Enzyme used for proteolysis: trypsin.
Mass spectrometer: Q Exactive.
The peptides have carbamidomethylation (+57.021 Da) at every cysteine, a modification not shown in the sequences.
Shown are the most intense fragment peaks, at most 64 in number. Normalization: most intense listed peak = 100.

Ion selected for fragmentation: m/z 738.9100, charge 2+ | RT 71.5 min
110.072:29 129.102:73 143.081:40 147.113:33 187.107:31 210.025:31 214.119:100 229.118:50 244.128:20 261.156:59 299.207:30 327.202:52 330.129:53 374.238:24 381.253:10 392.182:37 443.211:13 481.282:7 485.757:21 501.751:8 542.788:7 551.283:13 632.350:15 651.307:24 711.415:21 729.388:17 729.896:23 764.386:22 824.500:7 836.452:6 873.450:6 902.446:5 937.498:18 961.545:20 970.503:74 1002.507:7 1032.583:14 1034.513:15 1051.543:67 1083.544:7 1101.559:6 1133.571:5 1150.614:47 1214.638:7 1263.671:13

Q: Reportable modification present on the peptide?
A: No.

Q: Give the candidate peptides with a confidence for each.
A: AAALVNTEFGLDKK
Est. probability: 99%

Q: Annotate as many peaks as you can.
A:
129.102 y1-H2O
143.081 b2
147.113 y1
214.119 b3
299.207 a4
327.202 b4
632.350 y11^2
729.896 precursor-H2O^2
836.452 y7
937.498 y8
1034.513 y9-NH3
1051.543 y9
1150.614 y10

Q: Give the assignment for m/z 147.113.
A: For m/z 147.113, the assignment is y1: the last residue (K), charge 1+.

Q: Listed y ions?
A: y1, y7, y8, y9, y10 and y11.